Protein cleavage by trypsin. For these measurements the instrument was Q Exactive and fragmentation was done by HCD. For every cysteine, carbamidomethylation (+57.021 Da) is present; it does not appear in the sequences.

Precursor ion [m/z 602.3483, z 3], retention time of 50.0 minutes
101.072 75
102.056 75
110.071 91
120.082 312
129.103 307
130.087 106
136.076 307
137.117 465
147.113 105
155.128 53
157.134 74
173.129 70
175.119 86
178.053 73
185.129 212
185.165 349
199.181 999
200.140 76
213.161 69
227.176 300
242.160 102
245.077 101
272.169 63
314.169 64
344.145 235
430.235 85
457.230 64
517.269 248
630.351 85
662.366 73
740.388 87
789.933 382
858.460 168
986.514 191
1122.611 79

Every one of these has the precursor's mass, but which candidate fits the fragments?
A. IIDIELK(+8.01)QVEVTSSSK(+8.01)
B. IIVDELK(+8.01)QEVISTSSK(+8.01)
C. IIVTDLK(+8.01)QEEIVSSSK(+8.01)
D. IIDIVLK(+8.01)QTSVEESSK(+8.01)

IIVDELK(+8.01)QEVISTSSK(+8.01), candidate B.

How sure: 0.99
Fragment ions: imm(Q) 101.07, imm(E) 102.06, y1-H2O 137.12, y1 155.13, a2 199.18, b2 227.18, y2 242.16, int(DE) 245.08, int(VDE) 344.15, y4 430.24, y5 517.27, y6 630.35, y13 2+ 740.39, y14 2+ 789.93, y8 858.46, y9 986.51, y10 1122.61